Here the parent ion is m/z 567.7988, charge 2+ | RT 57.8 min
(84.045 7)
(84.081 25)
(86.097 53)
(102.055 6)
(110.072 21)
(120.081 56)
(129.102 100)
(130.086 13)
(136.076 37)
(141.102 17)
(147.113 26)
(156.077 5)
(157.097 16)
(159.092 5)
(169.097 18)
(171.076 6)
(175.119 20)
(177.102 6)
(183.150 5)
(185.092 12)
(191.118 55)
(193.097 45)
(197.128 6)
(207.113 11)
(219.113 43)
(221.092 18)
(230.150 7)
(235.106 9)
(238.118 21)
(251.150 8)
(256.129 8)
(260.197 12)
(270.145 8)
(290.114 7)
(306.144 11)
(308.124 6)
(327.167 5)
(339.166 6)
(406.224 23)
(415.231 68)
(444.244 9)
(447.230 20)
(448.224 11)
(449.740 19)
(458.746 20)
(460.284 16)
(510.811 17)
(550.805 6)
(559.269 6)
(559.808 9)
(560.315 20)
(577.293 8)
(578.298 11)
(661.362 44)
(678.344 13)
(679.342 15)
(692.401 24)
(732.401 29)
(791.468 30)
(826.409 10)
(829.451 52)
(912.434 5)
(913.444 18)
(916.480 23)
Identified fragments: 86.097 imm L/I; 120.081 imm F; 141.102 internal PA-CO; 157.097 internal SP-CO; 169.097 internal PA; 175.119 y1; 185.092 internal SP; 191.118 a2; 207.113 internal FS-CO; 219.113 b2; 235.106 internal FS; 238.118 internal SPA-H2O; 256.129 internal SPA; 270.145 internal PAT; 306.144 b3; 406.224 y8-H2O^2; 415.231 y8^2; 447.230 y4; 449.740 y9-H2O^2; 458.746 y9^2; 560.315 y5; 661.362 y6; 732.401 y7; 829.451 y8; 916.480 y9
What it could be:
  AFSPATINTGR, 0.99
Precursor error: +0.1 ppm
Matched intensity: 53%
Cleavages seen: 7 of 10
Protein match: Translocon Sec61/SecY plug domain-containing protein (NEMVEDRAFT_v1g190623, A7SJW4)
Protein positions: 195-205
Taxon: Nematostella vectensis
Observed mass: 1133.583 Da

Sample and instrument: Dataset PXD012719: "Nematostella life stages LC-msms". The origin of the sample is Nematostella vectensis. Protease for the digest: trypsin. Peptides were fragmented with HCD and the spectra were recorded on Q Exactive.